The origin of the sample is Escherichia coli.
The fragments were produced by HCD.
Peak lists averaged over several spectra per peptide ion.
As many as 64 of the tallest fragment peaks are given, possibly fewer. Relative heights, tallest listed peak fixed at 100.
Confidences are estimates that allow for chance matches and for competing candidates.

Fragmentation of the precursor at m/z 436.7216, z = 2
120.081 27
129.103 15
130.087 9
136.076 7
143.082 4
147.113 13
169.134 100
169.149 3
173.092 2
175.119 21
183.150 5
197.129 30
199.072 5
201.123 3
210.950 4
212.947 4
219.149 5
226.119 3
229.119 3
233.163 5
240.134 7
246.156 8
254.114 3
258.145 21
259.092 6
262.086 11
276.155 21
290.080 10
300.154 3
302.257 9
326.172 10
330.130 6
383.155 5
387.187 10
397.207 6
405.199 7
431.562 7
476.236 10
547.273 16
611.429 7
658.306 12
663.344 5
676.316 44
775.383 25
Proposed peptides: {"PVEAAEEK": 0.99}
PTMs: none
Formula: C37H61N9O15
Calculated monoisotopic mass: 871.4287 Da
Matched intensity: 70%
Bonds covered: 7 of 7
Protein: Large ribosomal subunit protein bL12 (rplL, P0A7K2)
Residues: 45-52
Taxon: Escherichia coli
Order not fixed by the main ion series: none
Fragment ions:
120.081 27 ?
129.103 15 y1-H2O
130.087 9 y1-NH3
136.076 7 ?
143.082 4 internal-AA
147.113 13 y1
169.134 100 a2
169.149 3 ?
173.092 2 ?
175.119 21 ?
183.150 5 ?
197.129 30 b2
199.072 5 ?
201.123 3 internal-VE-CO
210.950 4 ?
212.947 4 ?
219.149 5 ?
226.119 3 ?
229.119 3 internal-VE
233.163 5 ?
240.134 7 ?
246.156 8 ?
254.114 3 ?
258.145 21 y2-H2O
259.092 6 internal-EE
262.086 11 ?
276.155 21 y2
290.080 10 ?
300.154 3 internal-VEA
302.257 9 ?
326.172 10 b3
330.130 6 internal-AEE
383.155 5 ?
387.187 10 y3-H2O
397.207 6 b4
405.199 7 y3
431.562 7 ?
476.236 10 y4
547.273 16 y5
611.429 7 ?
658.306 12 y6-H2O
663.344 5 ?
676.316 44 y6
775.383 25 y7